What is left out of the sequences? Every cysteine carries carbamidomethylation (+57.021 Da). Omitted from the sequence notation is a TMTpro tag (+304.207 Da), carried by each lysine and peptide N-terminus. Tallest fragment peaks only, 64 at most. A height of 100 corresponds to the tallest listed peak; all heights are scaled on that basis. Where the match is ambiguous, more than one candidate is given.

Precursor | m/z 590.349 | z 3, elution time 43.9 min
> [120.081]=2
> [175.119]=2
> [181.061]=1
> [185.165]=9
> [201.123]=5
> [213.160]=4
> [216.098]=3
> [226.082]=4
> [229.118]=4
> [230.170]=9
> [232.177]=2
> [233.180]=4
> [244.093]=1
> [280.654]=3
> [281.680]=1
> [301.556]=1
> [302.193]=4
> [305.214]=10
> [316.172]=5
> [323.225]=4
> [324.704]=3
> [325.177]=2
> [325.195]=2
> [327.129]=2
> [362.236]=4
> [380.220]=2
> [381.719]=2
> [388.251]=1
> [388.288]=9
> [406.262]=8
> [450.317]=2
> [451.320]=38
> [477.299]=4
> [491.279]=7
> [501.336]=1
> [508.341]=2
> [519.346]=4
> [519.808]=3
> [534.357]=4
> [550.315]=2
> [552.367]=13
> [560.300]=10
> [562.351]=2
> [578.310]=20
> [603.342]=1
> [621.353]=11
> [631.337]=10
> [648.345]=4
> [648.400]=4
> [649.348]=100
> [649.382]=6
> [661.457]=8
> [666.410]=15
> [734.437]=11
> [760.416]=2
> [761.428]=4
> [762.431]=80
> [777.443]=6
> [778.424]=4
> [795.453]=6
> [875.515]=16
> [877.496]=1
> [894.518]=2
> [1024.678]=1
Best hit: GESAILVENTK
Certainty: 0.99
Modifications: only the fixed ones | Elemental formula: C65[13C]14H135N15[15N]4O25 | Calculated monoisotopic mass: 1768.0228 Da | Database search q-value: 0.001 | From protein: Reticulon-4 (Rtn4, Q9JK11) | Observed mass: 1768.025 Da
Fragment ions: b4 at 649.348 | b5 at 762.431 | y1 at 451.320 | b3 at 578.310 | b6 at 875.515 | y3 at 666.410 | y2 at 552.367 | a4 at 621.353 | a5 at 734.437 | whole tag at 305.214 | b4-18 at 631.337 | b3-18 at 560.300 | LV-28 internal at 185.165 | b2 at 491.279 | y3-17 at 649.382 | y4 at 795.453 | y4-18 at 777.443 | VE-28 internal at 201.123 | LV internal at 213.160 | VE internal at 229.118 | y4-17 at 778.424 | y3-18 at 648.400 | b1 at 362.236 | y2-18 at 534.357 | EN-18 internal at 226.082 | y3-18(2+) at 324.704 | NT internal at 216.098 | y5 at 894.518 | a3 at 550.315 | y3-17(2+) at 325.195 | y5-17 at 877.496 | EN internal at 244.093

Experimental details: The specimen is from Rattus norvegicus. Recorded for this sample: material: whole brain. Enzyme used for proteolysis: trypsin. Spectra from Orbitrap Fusion, fragmentation method HCD.